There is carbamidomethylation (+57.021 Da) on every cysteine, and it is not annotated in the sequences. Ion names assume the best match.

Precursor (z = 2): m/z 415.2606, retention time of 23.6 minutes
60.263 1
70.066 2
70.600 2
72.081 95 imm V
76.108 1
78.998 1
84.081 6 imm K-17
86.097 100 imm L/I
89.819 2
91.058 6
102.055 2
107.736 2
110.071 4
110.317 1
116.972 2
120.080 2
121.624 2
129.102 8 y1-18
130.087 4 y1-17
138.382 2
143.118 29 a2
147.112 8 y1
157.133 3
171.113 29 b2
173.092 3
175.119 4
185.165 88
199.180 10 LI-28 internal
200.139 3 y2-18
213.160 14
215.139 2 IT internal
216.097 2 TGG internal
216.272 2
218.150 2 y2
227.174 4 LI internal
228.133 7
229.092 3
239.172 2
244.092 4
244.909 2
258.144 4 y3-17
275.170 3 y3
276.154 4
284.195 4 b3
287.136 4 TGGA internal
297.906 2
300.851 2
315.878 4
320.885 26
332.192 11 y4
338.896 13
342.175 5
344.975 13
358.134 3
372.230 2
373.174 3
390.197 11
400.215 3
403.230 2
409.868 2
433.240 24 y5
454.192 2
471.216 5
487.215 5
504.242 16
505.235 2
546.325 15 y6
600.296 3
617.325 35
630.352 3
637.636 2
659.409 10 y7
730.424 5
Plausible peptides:
1) VALITGGAK: 99%
Calculated monoisotopic mass: 828.5069 Da
Precursor mass error: -0.3 ppm
Bond coverage: 7 of 8
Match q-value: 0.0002
Protein match: Short-chain dehydrogenase (ASPBRDRAFT_130005, A0A1L9UE14)
Organism: Aspergillus brasiliensis
Measured neutral mass: 828.507 Da
Residues the ladder does not order: V1-A2

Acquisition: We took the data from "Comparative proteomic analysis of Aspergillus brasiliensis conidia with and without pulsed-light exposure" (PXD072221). Sample organism: Aspergillus brasiliensis CBS 101740. Experimental condition: strain: CBS 101740; material: conidia; treatment: pulsed light; dose: 1.24 J/cm2. Digestion was done with trypsin. The mass spectrometer was Q Exactive HF.